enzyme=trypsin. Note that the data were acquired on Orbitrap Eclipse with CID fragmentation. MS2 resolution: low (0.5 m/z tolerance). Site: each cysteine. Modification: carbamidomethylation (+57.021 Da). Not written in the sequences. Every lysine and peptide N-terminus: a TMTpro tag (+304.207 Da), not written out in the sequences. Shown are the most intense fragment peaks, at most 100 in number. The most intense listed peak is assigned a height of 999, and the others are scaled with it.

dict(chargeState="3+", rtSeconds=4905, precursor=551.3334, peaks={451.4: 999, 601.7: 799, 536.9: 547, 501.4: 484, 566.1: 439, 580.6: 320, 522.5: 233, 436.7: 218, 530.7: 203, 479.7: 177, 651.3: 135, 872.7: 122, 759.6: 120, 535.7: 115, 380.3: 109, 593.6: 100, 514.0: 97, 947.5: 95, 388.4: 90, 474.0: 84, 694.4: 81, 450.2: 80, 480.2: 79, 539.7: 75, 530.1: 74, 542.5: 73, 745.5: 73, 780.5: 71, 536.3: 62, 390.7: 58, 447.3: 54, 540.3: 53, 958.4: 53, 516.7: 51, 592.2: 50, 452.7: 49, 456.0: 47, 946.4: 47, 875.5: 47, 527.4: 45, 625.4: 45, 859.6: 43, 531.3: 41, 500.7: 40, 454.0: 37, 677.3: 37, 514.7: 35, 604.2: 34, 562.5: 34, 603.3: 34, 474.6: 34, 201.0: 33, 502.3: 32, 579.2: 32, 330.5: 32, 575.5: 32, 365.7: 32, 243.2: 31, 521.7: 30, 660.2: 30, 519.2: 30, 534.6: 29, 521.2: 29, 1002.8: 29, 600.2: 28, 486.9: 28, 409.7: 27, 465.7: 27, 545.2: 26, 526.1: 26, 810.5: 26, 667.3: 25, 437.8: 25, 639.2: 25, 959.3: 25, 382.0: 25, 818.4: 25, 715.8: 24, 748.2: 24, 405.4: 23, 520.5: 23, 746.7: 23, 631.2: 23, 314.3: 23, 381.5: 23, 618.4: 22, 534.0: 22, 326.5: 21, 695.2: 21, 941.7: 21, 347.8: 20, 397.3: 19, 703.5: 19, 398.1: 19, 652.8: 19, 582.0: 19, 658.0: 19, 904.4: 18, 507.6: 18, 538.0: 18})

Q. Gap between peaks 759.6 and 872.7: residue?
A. The step is 113.1; leucine or isoleucine (L/I) has residue mass 113.1 and matches it.

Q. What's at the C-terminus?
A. K = lysine.

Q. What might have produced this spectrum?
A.
* LNQVLEAEK [0.99]

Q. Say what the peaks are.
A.
380.3,b4^2
436.7,b5^2
451.4,y1
501.4,b6^2
536.9,b7^2
580.6,y2
601.7,b8^2
651.3,y3
759.6,b4
780.5,y4
872.7,b5